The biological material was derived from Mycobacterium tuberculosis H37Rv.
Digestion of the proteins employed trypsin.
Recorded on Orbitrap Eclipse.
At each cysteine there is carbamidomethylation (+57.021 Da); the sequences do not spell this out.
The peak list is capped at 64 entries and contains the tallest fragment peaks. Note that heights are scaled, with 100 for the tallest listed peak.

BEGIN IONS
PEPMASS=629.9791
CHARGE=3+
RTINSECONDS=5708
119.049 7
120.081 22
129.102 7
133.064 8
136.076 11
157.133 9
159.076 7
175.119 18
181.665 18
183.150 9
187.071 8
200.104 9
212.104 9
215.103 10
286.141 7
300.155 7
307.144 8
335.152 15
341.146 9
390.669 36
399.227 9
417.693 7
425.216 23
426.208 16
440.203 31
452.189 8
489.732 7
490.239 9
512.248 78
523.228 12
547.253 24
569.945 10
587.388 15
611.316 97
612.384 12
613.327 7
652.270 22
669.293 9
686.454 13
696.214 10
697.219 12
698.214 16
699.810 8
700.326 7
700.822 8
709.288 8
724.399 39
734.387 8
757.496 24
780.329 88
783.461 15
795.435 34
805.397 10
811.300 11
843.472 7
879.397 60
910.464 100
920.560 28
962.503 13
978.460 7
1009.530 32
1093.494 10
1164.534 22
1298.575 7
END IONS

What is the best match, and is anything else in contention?
AAGHDAEQVVDALVSYSR
Confidence: 0.99

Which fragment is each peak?
910.46 -> y8; 611.32 -> y5; 780.33 -> b8; 512.25 -> y4; 879.40 -> b9; 724.40 -> y6; 390.67 -> b8²⁺; 795.44 -> y7; 1009.53 -> y9; 440.20 -> b9²⁺; 547.25 -> b11²⁺; 425.22 -> y3; 1164.53 -> b12; 652.27 -> b7; 175.12 -> y1; 523.23 -> b6; 136.08 -> Imm-Y; 215.10 -> internal-VD; 1093.49 -> b11; 200.10 -> b3; 399.23 -> internal-VDAL; 452.19 -> b5; 187.07 -> internal-DA; 159.08 -> internal-DA-CO; 300.16 -> internal-DAL; 286.14 -> internal-VDA; 978.46 -> b10; 489.73 -> b10²⁺